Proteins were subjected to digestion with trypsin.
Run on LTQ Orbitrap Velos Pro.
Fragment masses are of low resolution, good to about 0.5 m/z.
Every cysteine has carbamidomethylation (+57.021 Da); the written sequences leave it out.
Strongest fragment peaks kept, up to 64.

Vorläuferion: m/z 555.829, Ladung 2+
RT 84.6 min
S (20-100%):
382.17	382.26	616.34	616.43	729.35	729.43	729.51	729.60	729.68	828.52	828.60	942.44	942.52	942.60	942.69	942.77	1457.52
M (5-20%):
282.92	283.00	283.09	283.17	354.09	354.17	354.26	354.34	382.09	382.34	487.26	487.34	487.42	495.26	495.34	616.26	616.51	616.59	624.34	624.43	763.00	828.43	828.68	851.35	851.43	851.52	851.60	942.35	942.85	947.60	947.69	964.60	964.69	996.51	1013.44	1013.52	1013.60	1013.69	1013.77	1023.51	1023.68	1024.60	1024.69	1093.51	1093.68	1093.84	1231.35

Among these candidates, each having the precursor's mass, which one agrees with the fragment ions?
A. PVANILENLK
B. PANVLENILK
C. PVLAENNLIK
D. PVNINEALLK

B
Matched fragment ions of the b and y series: 7 for A, 12 for B, 5 for C and 3 for D.

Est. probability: 99%
Peak annotations:
* 487.34 = y4
* 616.34 = y5
* 729.51 = y6
* 828.52 = y7
* 942.60 = y8
* 1013.60 = y9
* 283.09 = b3
* 382.17 = b4
* 495.26 = b5
* 624.34 = b6
* 851.52 = b8
* 964.69 = b9
* 996.51 = y9-NH3
* 947.60 = b9-NH3
* 354.26 = a4